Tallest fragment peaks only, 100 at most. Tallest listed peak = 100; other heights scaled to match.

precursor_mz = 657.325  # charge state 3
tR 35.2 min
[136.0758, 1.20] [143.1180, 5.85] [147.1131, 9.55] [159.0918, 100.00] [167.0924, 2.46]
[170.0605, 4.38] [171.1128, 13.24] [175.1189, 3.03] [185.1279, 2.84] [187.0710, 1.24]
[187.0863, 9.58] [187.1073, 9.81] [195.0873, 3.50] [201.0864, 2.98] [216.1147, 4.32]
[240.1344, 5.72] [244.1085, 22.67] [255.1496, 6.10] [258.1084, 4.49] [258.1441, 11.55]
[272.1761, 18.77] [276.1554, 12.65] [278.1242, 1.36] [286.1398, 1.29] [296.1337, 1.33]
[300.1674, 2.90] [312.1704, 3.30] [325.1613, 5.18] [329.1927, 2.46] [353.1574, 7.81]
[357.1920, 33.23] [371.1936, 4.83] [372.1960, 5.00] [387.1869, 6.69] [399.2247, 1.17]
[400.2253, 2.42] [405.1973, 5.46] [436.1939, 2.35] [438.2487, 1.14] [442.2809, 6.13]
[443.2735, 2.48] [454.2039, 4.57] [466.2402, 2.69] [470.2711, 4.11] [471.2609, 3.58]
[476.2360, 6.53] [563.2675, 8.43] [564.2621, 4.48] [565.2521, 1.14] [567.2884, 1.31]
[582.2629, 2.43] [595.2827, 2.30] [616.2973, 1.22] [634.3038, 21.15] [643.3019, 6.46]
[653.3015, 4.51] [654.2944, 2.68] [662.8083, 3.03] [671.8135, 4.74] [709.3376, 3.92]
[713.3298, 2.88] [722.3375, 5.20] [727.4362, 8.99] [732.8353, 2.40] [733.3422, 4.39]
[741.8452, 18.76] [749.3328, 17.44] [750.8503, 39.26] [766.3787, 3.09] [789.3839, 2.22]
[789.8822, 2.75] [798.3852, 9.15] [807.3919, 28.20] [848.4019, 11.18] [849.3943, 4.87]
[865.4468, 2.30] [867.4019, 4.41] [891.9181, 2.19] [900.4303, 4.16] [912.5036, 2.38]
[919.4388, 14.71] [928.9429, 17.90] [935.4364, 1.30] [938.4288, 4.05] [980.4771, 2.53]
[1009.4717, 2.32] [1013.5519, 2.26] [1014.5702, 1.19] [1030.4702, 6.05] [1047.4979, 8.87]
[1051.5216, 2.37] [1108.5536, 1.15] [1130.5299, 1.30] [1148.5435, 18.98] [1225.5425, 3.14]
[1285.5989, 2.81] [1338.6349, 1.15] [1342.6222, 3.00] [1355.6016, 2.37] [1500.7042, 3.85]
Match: IGWIGTGHTQAVDASAEEK 0.99
Mods: none
Calculated mass: 1968.9541 Da
Bond coverage: 18 of 18
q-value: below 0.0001
Observed mass: 1968.953 Da
Fragment assignments: imm W 159.0918, y15++ 750.8503, b3 357.1920, y16++ 807.3919, int. GW 244.1085, y6 634.3038, y11 1148.5435, y15-H2O++ 741.8452, y18++ 928.9429, y7 749.3328, y9 919.4388, b2 171.1128, y2 276.1554, y2-H2O 258.1441, y8 848.4019, y1 147.1131, y16-H2O++ 798.3852, y10 1047.4979, y5 563.2675, int. GTGH 353.1574, y3-H2O 387.1869, y4 476.2360, y12++ 643.3019, a4 442.2809, y10-NH3 1030.4702, a2 143.1180, y3 405.1973, y14++ 722.3375, y13++ 671.8135, int. GW-CO 216.1147, y17++ 900.4303, b4 470.2711, y15 1500.7042, int. GH 195.0873, y13-H2O++ 662.8083, y13 1342.6222, int. AE 201.0864, y14-H2O++ 713.3298, y12 1285.5989, a3 329.1927, int. GH-CO 167.0924, b10 1051.5216, y17-NH3++ 891.9181, int. TGH-H2O 278.1242, int. TGH 296.1337, y11-H2O 1130.5299, int. AVD 286.1398, int. DA 187.0710, y6-H2O 616.2973

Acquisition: The sample derives from Frankia alni ACN14a. Conditions of this sample: strain: ACN14a. Proteins were digested with trypsin. Instrument = Q Exactive.